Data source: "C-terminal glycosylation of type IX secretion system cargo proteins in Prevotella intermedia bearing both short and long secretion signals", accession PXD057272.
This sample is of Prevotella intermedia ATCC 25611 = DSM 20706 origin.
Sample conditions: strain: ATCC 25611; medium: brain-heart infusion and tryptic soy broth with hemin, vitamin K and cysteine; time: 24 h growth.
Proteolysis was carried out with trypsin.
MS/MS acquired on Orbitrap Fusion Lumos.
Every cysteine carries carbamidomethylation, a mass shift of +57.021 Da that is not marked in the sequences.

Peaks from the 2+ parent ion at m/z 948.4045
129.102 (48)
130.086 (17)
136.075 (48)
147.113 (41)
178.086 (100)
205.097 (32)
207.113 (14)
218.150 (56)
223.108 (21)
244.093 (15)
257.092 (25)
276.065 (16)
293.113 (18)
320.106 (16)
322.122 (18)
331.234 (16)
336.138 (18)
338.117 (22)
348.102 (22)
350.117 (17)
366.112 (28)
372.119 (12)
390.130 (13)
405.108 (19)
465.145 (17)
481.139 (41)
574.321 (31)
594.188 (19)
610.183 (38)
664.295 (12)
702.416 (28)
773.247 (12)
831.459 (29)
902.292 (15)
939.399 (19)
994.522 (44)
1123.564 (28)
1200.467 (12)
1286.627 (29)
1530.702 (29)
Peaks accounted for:
* 147.113 = y1
* 218.150 = y2
* 331.234 = y3
* 574.321 = y5
* 702.416 = y6
* 831.459 = y7
* 994.522 = y8
* 1123.564 = y9
* 1286.627 = y10
* 1530.702 = y12
* 366.112 = b2
* 481.139 = b3
* 610.183 = b4
* 773.247 = b5
* 902.292 = b6
* 129.102 = y1-H2O
* 130.086 = y1-NH3
* 348.102 = b2-H2O
* 178.086 = a1
* 338.117 = a2
* 939.399 = prec-H2O 2+
* 244.093 = internal NE
* 276.065 = internal CD
* 293.113 = internal EY
* 405.108 = internal CDE
* 136.075 = immonium Y
Peptide candidates:
1. [Acetyl]-YCDEYEYEKNEIAK | probable
Modified residues: acetylation on the N-terminus
Molecular formula: C83H118N18O31S
Calculated monoisotopic mass: 1894.7931 Da
Precursor mass error: +0.7 ppm
Bond coverage: 11 of 13
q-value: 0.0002
Order taken from the database: Y1-C2, N10-E11